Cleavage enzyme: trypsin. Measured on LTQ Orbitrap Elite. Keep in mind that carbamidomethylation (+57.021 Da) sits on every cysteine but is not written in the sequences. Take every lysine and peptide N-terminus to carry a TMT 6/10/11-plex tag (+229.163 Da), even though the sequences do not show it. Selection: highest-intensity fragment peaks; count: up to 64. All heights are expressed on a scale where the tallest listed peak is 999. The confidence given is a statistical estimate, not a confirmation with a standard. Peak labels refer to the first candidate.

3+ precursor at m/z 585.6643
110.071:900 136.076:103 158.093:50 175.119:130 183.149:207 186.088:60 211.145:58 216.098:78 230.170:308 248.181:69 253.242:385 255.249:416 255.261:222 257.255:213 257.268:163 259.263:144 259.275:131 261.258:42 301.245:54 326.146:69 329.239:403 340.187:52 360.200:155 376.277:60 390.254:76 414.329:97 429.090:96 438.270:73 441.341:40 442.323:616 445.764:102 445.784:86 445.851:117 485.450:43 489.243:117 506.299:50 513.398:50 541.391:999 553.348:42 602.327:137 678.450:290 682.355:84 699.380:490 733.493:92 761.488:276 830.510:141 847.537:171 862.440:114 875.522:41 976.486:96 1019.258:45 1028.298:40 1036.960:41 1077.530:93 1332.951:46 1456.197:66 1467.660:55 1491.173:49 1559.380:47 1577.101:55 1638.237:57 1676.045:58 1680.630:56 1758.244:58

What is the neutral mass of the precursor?
A neutral mass of 1753.971 Da follows from (m/z − 1.00728) × 3.

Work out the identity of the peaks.
m/z 541.39: b3
m/z 110.07: imm. H
m/z 442.32: b2
m/z 699.38: y6
m/z 329.24: b1
m/z 230.17: cleaved tag
m/z 678.45: b4
m/z 761.49: b5-H2O
m/z 183.15: PL-CO internal
m/z 360.20: y3
m/z 602.33: y5
m/z 175.12: y1
m/z 489.24: y4
m/z 862.44: y7
m/z 136.08: imm. Y
m/z 414.33: a2
m/z 976.49: y8
m/z 1077.53: y9
m/z 682.36: y6-NH3
m/z 216.10: TN internal
m/z 390.25: b5++
m/z 438.27: b6-H2O++
m/z 186.09: GQ internal
m/z 211.15: PL internal
m/z 301.25: a1
m/z 340.19: PLE internal
m/z 513.40: a3
m/z 158.09: y1-NH3
m/z 875.52: b6-H2O

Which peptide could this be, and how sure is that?
VIVHTNYPLEGQR (firm, 99%)

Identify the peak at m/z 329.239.
The peak at m/z 329.239 is b1: the first residue (V), charge 1+.

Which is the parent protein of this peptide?
Amylo-alpha-1, 6-glucosidase, 4-alpha-glucanotransferase a (A0A3Q2DR60), residues 49 to 61.

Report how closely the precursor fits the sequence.
The error is +1.9 ppm, given a calculated m/z of 585.6632.